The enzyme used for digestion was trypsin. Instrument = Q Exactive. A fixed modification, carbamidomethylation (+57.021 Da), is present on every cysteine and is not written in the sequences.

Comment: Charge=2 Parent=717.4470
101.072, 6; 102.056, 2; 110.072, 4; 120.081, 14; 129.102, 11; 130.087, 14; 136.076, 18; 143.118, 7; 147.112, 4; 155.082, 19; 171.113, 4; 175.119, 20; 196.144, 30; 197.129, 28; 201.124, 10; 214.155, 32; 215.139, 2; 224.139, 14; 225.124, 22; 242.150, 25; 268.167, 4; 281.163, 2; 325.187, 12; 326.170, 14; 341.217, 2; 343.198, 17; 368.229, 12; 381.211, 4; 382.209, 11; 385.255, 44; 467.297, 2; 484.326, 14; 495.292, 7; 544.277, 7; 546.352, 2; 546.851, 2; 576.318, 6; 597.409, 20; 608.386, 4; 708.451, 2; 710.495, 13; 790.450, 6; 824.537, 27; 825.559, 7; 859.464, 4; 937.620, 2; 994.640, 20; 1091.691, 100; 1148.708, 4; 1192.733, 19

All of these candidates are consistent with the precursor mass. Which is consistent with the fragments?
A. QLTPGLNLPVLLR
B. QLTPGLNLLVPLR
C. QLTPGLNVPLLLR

Option B: QLTPGLNLLVPLR.

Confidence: very strong
Ions assigned:
| m/z | ion |
|---|---|
| 175.119 | y1 |
| 385.255 | y3 |
| 484.326 | y4 |
| 597.409 | y5 |
| 710.495 | y6 |
| 824.537 | y7 |
| 937.620 | y8 |
| 994.640 | y9 |
| 1091.691 | y10 |
| 546.352 | y10++ |
| 1192.733 | y11 |
| 242.150 | b2 |
| 343.198 | b3 |
| 368.229 | y3-NH3 |
| 467.297 | y4-NH3 |
| 224.139 | b2-H2O |
| 225.124 | b2-NH3 |
| 325.187 | b3-H2O |
| 326.170 | b3-NH3 |
| 101.072 | a1 |
| 214.155 | a2 |
| 143.118 | int. GL-CO |
| 155.082 | int. PG |
| 171.113 | int. GL |
| 197.129 | int. VP |
| 215.139 | int. LT |
| 268.167 | int. PGL |
| 341.217 | int. LNL |
| 382.209 | int. PGLN |
| 495.292 | int. PGLNL |
| 546.851 | y10++ 13C |